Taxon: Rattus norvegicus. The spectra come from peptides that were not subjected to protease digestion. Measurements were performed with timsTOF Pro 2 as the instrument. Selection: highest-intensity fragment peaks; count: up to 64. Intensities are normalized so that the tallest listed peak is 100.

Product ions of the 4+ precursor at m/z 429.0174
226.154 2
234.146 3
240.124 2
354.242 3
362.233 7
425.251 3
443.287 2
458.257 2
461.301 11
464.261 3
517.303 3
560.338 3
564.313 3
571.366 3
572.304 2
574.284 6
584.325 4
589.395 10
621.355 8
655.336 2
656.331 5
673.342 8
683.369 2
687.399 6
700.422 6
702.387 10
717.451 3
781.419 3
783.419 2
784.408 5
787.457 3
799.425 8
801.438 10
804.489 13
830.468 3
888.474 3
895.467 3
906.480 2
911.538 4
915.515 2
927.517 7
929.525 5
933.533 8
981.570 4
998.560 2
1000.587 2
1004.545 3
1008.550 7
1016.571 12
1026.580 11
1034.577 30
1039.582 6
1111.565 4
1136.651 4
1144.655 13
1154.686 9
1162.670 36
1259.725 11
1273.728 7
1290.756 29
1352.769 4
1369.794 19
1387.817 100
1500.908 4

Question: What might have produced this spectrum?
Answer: {"VLLPKKTESQKVKSK": 0.99}

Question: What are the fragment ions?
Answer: {"y_2": 234.146, "y_3": 362.233, "y_4": 461.301, "y_5": 589.395, "y_6": 717.451, "y_7": 804.489, "y_8": 933.533, "y_9": 1034.577, "y_10": 1162.670, "y_11": 1290.756, "y_12": 1387.817, "y_13": 1500.908, "y_4-H2O": 443.287, "y_6-NH3": 700.422, "y_7-NH3": 787.457, "y_8-H2O": 915.515, "y_8-H2O 2+": 458.257, "y_9-H2O": 1016.571, "y_10-H2O": 1144.655, "y_11-NH3": 1273.728, "y_12-H2O": 1369.794, "PK internal": 226.154, "PKK internal": 354.242}

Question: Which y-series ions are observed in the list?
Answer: y2, y3, y4, y5, y6, y7, y8, y9, y10, y11, y12 and y13.

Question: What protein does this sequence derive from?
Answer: Histone H2A.J (H2aj, A9UMV8), residues 115 to 129.

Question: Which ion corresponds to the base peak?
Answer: That peak, m/z 1387.817, is y_12: the last 12 residues (PKKTESQKVKSK), charge 1+.